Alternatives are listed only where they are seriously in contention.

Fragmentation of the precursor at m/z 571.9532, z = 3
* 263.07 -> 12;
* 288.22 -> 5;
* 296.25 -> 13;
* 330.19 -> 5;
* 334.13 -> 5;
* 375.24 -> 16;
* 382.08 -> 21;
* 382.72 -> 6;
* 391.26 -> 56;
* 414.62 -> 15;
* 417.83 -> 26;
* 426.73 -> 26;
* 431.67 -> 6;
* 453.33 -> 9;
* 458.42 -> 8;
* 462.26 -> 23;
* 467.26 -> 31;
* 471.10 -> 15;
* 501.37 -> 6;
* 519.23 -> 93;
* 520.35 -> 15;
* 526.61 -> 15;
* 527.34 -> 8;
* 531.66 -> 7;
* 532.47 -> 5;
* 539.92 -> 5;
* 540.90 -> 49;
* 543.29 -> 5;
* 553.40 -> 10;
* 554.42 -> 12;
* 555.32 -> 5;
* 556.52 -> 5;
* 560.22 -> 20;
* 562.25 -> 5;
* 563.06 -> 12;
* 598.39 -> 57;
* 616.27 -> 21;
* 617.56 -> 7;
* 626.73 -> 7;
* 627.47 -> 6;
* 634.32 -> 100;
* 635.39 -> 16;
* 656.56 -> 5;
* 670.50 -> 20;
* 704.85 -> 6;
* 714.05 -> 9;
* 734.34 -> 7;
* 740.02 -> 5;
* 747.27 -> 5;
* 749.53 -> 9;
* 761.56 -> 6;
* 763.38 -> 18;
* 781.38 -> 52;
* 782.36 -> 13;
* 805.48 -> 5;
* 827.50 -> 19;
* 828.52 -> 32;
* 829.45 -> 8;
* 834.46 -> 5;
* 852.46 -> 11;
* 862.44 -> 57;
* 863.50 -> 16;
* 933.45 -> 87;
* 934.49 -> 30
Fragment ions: y2 (288.22), y3 (375.24), y7^2 (391.26), y8-H2O^2 (417.83), y8^2 (426.73), b8^2 (431.67), y4 or b4 (462.26), b9^2 (467.26), y5-H2O (501.37), y5 (519.23), y5 13C (520.35), b10^2 (540.90), b11^2 (598.39), y6-H2O (616.27), y6 (634.32), y6 13C (635.39), b13^2 (670.50), b14-H2O^2 (704.85), b14^2 (714.05), y7-H2O (763.38), y7 (781.38), y7 13C (782.36), y8 (852.46), b8 (862.44), b8 13C (863.50), b9 (933.45), b9 13C (934.49)
Ranking:
1. KSVFDDGLAFDGSSIR: almost certain, 99%
Modified residues: none; Mass error: +0.5 ppm; Intensity explained: 71%; Bonds covered: 6 of 15; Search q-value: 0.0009; Source protein: Glutamine synthetase (glnA1, P9WN39); Species: Mycobacterium tuberculosis; Termini: one end was not made by the enzyme; Order not shown by the fragments: K1-L8, G12-S13, I15-R16

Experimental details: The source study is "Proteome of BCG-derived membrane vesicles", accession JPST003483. Derived from Mycobacterium tuberculosis variant bovis BCG. Recorded for this sample: strain: BCG; material: membrane vesicles; extract: SDS-PAGE in-gel tryptic digest. Proteins were cut into peptides with trypsin. The experiment used LTQ Orbitrap Velos Pro as its mass spectrometer. Low-resolution MS/MS; allow 0.5 m/z on fragment masses.